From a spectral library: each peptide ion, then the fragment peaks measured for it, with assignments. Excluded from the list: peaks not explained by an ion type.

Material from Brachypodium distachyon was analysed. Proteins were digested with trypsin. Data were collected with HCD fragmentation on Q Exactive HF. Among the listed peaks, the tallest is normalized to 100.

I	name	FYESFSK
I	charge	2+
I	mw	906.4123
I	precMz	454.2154
(120.081 100) (F immonium)
(129.102 18) (y1-H2O)
(130.087 7) (y1-NH3)
(136.076 35) (Y immonium)
(147.113 9) (y1)
(216.134 3) (y2-H2O)
(234.145 8) (y2)
(283.144 14) (a2)
(293.114 2) (YE internal)
(381.213 3) (y3)
(468.245 6) (y4)
(579.279 5) (y5-H2O)
(597.287 8) (y5)
(760.352 7) (y6)
$$$$
Probability correct: 99%

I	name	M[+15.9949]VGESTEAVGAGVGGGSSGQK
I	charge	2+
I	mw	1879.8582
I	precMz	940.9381
(129.103 7) (y1-H2O)
(130.086 3) (y1-NH3)
(147.113 7) (y1)
(183.113 5) (b2-CH4SO)
(187.072 4) (GE internal)
(219.116 57) (a2)
(240.134 5) (b3-CH4SO)
(247.111 45) (b2)
(257.160 3) (y2-H2O)
(274.104 3) (GES internal)
(304.132 16) (b3)
(332.193 8) (y3)
(369.177 7) (b4-CH4SO)
(389.165 3) (STEA internal)
(405.179 4) (a4)
(419.228 10) (y4)
(433.175 19) (b4)
(502.194 4) (b5-H2O)
(506.255 4) (y5)
(520.208 8) (b5)
(563.276 7) (y6)
(603.252 5) (b6-H2O)
(620.300 11) (y7)
(677.321 54) (y8)
(732.296 4) (b7-H2O)
(750.301 5) (b7)
(776.392 12) (y9)
(803.328 6) (b8-H2O)
(821.336 9) (b8)
(833.413 43) (y10)
(856.407 5) (b9-CH4SO)
(904.450 18) (y11)
(920.398 5) (b9)
(943.457 5) (y12-H2O)
(944.445 4) (y12-NH3)
(961.469 100) (y12)
(1060.540 31) (y13)
(1131.573 28) (y14)
(1260.620 12) (y15)
(1361.656 10) (y16)
(1448.698 13) (y17)
(1634.745 8) (y19)
$$$$
Probability correct: 99%